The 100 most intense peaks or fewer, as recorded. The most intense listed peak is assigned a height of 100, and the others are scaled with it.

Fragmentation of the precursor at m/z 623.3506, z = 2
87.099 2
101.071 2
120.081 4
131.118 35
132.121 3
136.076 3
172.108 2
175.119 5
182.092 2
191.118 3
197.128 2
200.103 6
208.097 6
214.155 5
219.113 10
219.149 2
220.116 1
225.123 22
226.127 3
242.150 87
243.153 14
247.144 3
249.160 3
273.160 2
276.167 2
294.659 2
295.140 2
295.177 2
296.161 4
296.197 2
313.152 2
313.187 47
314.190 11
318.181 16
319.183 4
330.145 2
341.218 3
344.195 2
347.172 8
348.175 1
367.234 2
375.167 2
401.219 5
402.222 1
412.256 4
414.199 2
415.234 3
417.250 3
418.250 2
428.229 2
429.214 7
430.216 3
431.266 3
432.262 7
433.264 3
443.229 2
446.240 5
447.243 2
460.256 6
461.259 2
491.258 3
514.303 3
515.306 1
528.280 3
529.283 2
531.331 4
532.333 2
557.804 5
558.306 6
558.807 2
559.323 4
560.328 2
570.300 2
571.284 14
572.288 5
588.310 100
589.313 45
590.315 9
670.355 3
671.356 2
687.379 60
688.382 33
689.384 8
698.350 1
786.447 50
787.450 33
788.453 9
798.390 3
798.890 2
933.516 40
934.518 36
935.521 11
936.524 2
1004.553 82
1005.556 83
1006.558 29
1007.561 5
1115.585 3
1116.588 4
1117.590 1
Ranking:
* LQAFVVPSQTR (high)
Modifications: none | Chemical formula: C56H92N16O16 | Calculated monoisotopic mass: 1244.6877 Da | Explained intensity: 90% | Backbone bonds with an ion: 8 of 10
Interpreted peaks: 101.07 Imm-Q; 120.08 Imm-F; 172.11 int QA-CO; 175.12 y1; 191.12 int AF-CO; 197.13 int VP; 200.10 int QA; 214.16 a2; 219.11 int AF; 219.15 int FV-CO; 220.12 int AF isotope; 225.12 b2-NH3; 226.13 b2-NH3 isotope; 242.15 b2; 243.15 b2 isotope; 247.14 int FV; 276.17 y2; 294.66 y5 2+; 295.14 int PSQ-H2O; 295.18 b3-H2O; 296.16 b3-NH3; 296.20 int VVP; 313.15 int PSQ; 313.19 b3; 314.19 b3 isotope; 318.18 int AFV; 319.18 int AFV isotope; 344.20 y6 2+; 347.17 int QAF; 348.18 int QAF isotope; 414.20 int PSQT; 417.25 int AFVV; 432.26 a4; 433.26 a4 isotope; 443.23 b4-NH3; 446.24 int QAFV; 447.24 int QAFV isotope; 460.26 b4; 461.26 b4 isotope; 491.26 y4; 531.33 a5; 532.33 a5 isotope; 557.80 y10-H2O 2+; 558.31 y10-H2O 2+ isotope; 558.81 y10-H2O 2+ 2nd isotope; 559.32 b5; 560.33 b5 isotope; 570.30 y5-H2O; 571.28 y5-NH3; 572.29 y5-NH3 isotope; 588.31 y5; 589.31 y5 isotope; 590.32 y5 2nd isotope; 670.36 y6-NH3; 671.36 y6-NH3 isotope; 687.38 y6; 688.38 y6 isotope; 689.38 y6 2nd isotope; 786.45 y7; 787.45 y7 isotope; 788.45 y7 2nd isotope; 933.52 y8; 934.52 y8 isotope; 935.52 y8 2nd isotope; 936.52 y8 3rd isotope; 1004.55 y9; 1005.56 y9 isotope; 1006.56 y9 2nd isotope; 1007.56 y9 3rd isotope; 1115.59 y10-NH3; 1116.59 y10-NH3 isotope; 1117.59 y10-NH3 2nd isotope

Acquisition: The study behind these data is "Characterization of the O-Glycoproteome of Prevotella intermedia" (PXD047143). The biological source of the sample is Prevotella intermedia ATCC 25611 = DSM 20706. Conditions of this sample: strain: ATCC 25611. The digest was prepared with trypsin. Mass spectrometer: Orbitrap Fusion Lumos.